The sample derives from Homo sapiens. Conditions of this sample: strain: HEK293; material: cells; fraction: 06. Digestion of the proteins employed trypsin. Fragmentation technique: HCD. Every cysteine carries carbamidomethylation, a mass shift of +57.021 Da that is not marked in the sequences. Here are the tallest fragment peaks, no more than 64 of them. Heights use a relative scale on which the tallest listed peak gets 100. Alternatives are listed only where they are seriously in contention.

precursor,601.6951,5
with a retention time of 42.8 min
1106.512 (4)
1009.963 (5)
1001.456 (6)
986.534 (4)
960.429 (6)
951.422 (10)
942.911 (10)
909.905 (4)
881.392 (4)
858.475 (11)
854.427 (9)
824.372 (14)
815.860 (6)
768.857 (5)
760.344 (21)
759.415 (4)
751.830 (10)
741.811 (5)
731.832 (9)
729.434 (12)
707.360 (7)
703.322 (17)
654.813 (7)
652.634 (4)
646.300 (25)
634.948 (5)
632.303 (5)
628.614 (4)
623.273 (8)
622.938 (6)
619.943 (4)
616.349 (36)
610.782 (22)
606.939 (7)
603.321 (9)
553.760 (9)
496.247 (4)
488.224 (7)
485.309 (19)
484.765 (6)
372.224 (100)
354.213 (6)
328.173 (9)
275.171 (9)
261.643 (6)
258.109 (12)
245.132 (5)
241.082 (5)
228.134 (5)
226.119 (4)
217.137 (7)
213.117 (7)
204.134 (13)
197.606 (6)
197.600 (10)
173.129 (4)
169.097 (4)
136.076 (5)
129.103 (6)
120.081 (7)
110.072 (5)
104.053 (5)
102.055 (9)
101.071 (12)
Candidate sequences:
  GRGGPPGQFHDNANGGQNGTVQEIMIPAGK 99%
Mods: none | Monoisotopic mass: 3003.4369 Da | Error: +0.7 ppm | Bonds covered: 24 of 29 | Measured neutral mass: 3003.439 Da
Ions assigned: 101.07 -> imm. Q; 102.06 -> imm. E; 104.05 -> imm. M; 110.07 -> imm. H; 120.08 -> imm. F; 129.10 -> y1-H2O; 169.10 -> internal PA; 204.13 -> y2; 213.12 -> b5 2+; 217.14 -> internal IM-CO; 226.12 -> internal PAG; 228.13 -> internal VQ; 245.13 -> internal IM; 258.11 -> internal QE; 261.64 -> b6 2+; 275.17 -> y3; 328.17 -> b4; 354.21 -> y4-H2O; 372.22 -> y4; 484.77 -> y9-H2O 2+; 485.31 -> y5; 488.22 -> b15 3+; 496.25 -> b10 2+; 553.76 -> b11 2+; 606.94 -> b19 3+; 610.78 -> b12 2+; 616.35 -> y6; 646.30 -> b13 2+; 703.32 -> b14 2+; 707.36 -> b8; 729.43 -> y7; 731.83 -> b15 2+; 751.83 -> b16-NH3 2+; 760.34 -> b16 2+; 815.86 -> b17-NH3 2+; 824.37 -> b17 2+; 854.43 -> b9; 858.48 -> y8; 881.39 -> b18 2+; 909.91 -> b19 2+; 951.42 -> b20-H2O 2+; 960.43 -> b20 2+; 986.53 -> y9; 1001.46 -> b21-NH3 2+; 1009.96 -> b21 2+; 1106.51 -> b11